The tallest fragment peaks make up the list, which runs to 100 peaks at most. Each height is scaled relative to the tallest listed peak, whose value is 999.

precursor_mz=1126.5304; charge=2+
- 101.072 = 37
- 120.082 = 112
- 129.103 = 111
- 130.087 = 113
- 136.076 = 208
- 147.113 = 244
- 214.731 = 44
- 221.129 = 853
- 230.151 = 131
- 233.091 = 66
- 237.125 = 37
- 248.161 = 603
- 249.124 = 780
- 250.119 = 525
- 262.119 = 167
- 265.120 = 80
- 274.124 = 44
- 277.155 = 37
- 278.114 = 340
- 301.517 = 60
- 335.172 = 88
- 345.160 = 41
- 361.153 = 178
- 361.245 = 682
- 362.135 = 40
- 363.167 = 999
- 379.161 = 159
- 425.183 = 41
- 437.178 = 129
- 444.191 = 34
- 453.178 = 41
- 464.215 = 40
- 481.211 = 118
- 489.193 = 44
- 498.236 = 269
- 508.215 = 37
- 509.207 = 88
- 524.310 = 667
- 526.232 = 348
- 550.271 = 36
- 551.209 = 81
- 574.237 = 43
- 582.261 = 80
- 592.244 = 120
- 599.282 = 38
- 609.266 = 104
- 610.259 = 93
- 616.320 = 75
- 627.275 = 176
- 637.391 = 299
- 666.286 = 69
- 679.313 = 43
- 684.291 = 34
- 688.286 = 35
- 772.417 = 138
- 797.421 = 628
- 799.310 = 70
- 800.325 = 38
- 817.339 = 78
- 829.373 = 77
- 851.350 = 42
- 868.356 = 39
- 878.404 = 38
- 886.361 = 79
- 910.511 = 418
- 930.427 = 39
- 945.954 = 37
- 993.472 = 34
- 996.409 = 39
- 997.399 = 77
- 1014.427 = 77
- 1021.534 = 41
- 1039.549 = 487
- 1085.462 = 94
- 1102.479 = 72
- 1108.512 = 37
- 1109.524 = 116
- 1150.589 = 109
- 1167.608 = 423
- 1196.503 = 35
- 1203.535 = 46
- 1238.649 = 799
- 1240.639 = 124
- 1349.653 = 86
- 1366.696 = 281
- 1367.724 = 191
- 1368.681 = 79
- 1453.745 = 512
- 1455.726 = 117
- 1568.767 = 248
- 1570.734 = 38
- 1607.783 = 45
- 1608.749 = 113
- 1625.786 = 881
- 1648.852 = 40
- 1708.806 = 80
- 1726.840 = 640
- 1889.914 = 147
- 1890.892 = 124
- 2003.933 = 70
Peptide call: TFNYTGDSQAQELC(cam)LYLTK (secure)
PTMs: carbamidomethylation on C14
Formula: C99H150N24O34S
Theoretical neutral mass: 2251.0467 Da
Precursor mass error: -0.2 ppm
Order not fixed by the main ion series: T1-F2
Fragment matches:
* 101.072 = imm. Q
* 120.082 = imm. F
* 129.103 = y1-H2O
* 130.087 = y1-NH3
* 136.076 = imm. Y
* 147.113 = y1
* 221.129 = a2
* 230.151 = y2-H2O
* 237.125 = internal YT-CO
* 248.161 = y2
* 249.124 = b2
* 250.119 = internal NY-CO
* 262.119 = internal FN
* 265.120 = internal YT
* 274.124 = internal LC(cam)
* 277.155 = internal LY
* 278.114 = internal NY
* 335.172 = a3
* 345.160 = b3-H2O
* 361.153 = internal NYT-H2O
* 361.245 = y3
* 363.167 = b3
* 379.161 = internal NYT
* 425.183 = internal FNY
* 498.236 = a4
* 508.215 = b4-H2O
* 509.207 = b4-NH3
* 524.310 = y4
* 526.232 = b4
* 550.271 = internal LC(cam)LY
* 599.282 = a5
* 609.266 = b5-H2O
* 610.259 = b5-NH3
* 627.275 = b5
* 637.391 = y5
* 666.286 = b6-H2O
* 684.291 = b6
* 797.421 = y6
* 868.356 = b8-H2O
* 886.361 = b8
* 910.511 = y7
* 993.472 = y17-H2O^2+
* 996.409 = b9-H2O
* 997.399 = b9-NH3
* 1014.427 = b9
* 1021.534 = y8-H2O
* 1039.549 = y8
* 1085.462 = b10
* 1150.589 = y9-NH3
* 1167.608 = y9
* 1196.503 = b11-NH3
* 1238.649 = y10
* 1366.696 = y11
* 1453.745 = y12
* 1568.767 = y13
* 1607.783 = y14-H2O
* 1608.749 = y14-NH3
* 1625.786 = y14
* 1708.806 = y15-H2O
* 1726.840 = y15
* 1889.914 = y16
* 2003.933 = y17

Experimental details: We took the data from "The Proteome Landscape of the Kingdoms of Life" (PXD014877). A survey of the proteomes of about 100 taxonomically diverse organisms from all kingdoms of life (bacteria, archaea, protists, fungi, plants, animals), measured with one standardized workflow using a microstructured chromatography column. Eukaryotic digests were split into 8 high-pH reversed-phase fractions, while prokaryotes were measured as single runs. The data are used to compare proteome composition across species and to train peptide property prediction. Sample conditions: organism: Gallus gallus; fraction: high-pH fraction 7. The digesting enzyme was trypsin. MS2 spectra: HCD, acquired on Q Exactive.